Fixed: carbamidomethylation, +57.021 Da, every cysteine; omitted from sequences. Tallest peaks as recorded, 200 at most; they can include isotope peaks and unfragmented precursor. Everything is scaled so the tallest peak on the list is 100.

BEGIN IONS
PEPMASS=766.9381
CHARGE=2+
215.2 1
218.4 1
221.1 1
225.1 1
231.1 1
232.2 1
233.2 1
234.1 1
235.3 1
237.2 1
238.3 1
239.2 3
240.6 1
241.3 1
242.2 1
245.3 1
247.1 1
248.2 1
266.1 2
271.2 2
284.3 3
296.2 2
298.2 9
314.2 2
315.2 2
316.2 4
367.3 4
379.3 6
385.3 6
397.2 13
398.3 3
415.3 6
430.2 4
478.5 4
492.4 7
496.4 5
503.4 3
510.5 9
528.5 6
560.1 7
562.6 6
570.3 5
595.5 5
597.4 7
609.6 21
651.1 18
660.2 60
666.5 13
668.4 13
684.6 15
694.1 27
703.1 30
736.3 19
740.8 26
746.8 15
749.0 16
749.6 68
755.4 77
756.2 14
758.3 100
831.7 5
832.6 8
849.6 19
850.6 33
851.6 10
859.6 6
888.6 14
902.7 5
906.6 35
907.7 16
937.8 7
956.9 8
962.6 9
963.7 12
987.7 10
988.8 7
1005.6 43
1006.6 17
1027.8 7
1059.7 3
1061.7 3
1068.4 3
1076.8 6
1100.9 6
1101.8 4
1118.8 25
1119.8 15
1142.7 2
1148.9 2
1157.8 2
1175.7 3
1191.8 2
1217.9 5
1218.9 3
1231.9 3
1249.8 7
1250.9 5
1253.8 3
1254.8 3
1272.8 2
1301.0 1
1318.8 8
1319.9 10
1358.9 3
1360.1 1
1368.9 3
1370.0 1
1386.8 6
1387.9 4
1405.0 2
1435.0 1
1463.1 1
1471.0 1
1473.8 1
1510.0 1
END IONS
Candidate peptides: {"TITVLVETYKTHK": 0.99}
Modified residues: none
Chemical formula: C70H117N17O21
Precursor mass error: +0.4 ppm
Share of listed intensity explained: 50%
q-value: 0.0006
From protein: Small ribosomal subunit protein uS17 (rpsQ, A6QJ83)
Residues the ladder does not order: T1-I2, E7-K10
Interpreted peaks: y2 (284.3) | b3-H2O (298.2) | b3 (316.2) | y3-H2O (367.3) | y3 (385.3) | b4-H2O (397.2) | b4-H2O+i (398.3) | b4 (415.3) | y4-NH3 (496.4) | y8²⁺ (503.4) | b5-H2O (510.5) | b5 (528.5) | y9²⁺ (560.1) | b6-H2O or y10²⁺ (609.6) | y11-H2O²⁺ (651.1) | y11²⁺ (660.2) | b12²⁺ (694.1) | prec-H2O²⁺ (758.3) | y7-H2O (888.6) | y7 (906.6) | y7+i (907.7) | y8-H2O (987.7) | y8-H2O+i (988.8) | y8 (1005.6) | y8+i (1006.6) | y9-H2O (1100.9) | y9 (1118.8) | y9+i (1119.8) | b10 (1148.9) | y10 (1217.9) | y10+i (1218.9) | b11-H2O (1231.9) | b11 (1249.8) | b11+i (1250.9) | y11 (1318.8) | a12 (1358.9) | b12-H2O (1368.9) | b12-H2O+i (1370.0) | b12 (1386.8) | b12+i (1387.9)

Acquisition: The biological source of the sample is Staphylococcus aureus subsp. aureus str. Newman. Peptides were generated by digestion with trypsin. The fragment scans are low resolution (about ±0.5 m/z).